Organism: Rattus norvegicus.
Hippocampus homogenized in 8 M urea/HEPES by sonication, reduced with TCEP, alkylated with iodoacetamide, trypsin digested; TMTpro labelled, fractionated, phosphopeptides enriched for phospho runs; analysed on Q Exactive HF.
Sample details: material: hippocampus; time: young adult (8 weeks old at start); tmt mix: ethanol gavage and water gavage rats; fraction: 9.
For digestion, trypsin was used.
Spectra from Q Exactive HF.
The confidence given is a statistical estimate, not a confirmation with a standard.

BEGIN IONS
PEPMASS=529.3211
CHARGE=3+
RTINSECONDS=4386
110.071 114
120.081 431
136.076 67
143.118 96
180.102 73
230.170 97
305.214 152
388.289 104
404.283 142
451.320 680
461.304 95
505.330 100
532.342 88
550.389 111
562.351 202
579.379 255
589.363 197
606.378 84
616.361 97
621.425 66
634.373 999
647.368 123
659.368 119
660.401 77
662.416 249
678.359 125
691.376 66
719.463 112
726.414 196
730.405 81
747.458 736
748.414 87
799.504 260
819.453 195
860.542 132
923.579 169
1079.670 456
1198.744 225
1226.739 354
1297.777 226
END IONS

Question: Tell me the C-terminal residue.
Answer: Lysine (K)

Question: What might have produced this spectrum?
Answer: [TMTpro]-VTEIIM[Oxidation]QK[TMTpro] - 99%

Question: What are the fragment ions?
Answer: b3 634.373, b4 747.458, y1 451.320, y2 579.379, y3-CH4SO 662.416, y2-NH3 562.351, y3 726.414, tag ion 305.214, b1 404.283, b5 860.542, a4 719.463, b2 505.330, b3-H2O 616.361, a3 606.378

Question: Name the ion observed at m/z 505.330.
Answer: The peak at m/z 505.330 is b2: the first 2 residues (VT), charge 1+.

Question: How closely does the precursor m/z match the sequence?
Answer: With a calculated m/z of 529.3208, the error comes to +0.5 ppm.